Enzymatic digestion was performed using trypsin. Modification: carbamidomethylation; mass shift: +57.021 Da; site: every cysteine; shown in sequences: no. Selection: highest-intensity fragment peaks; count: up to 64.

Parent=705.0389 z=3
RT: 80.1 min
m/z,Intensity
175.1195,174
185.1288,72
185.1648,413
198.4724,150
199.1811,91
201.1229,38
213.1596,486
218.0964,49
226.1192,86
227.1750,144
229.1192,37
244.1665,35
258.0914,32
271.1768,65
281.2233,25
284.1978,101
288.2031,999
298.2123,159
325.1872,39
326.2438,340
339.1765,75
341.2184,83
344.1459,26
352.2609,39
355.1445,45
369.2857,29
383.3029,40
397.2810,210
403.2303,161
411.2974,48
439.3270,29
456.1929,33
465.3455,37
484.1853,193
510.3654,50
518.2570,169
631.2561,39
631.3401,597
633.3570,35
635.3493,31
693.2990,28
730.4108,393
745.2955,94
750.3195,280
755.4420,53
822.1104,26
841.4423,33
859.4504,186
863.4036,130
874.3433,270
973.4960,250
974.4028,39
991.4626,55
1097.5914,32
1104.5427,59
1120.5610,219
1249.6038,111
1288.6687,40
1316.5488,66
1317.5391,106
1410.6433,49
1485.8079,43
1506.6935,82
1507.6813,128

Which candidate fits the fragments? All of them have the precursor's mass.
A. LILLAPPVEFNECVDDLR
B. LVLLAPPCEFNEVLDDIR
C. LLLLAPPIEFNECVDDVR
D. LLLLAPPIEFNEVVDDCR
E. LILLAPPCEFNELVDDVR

The answer is B, LVLLAPPCEFNEVLDDIR. b and y ion matches: 5 for A, 15 for B, 2 for C, 2 for D and 2 for E.

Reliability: secure, 99%
Ion assignments: 288.2031 (y2), 631.3401 (y5), 213.1596 (b2), 185.1648 (a2), 730.4108 (y6), 326.2438 (b3), 973.4960 (y8), 1120.5610 (y9), 397.2810 (int. VLLA), 484.1853 (int. PPCE), 859.4504 (y7), 175.1195 (y1), 518.2570 (y4), 403.2303 (y3), 298.2123 (int. LLA), 227.1750 (int. LL), 1249.6038 (y10), 745.2955 (int. PPCEFN), 199.1811 (int. LL-CO), 1506.6935 (y12), 185.1288 (int. LA), 271.1768 (y2-NH3), 510.3654 (b5), 355.1445 (int. PPC), 631.2561 (int. PPCEF), 201.1229 (int. EV-CO), 229.1192 (int. EV), 841.4423 (y7-H2O), 258.0914 (int. PC), 439.3270 (b4), 344.1459 (int. LDD)
Likely also present: NMPQVLNTLLQLGTECQR, 3+, precursor 705.69. Ions: 693.2990 (y5), 750.3195 (y6), 863.4036 (y7), 991.4626 (y8), 1104.5427 (y9)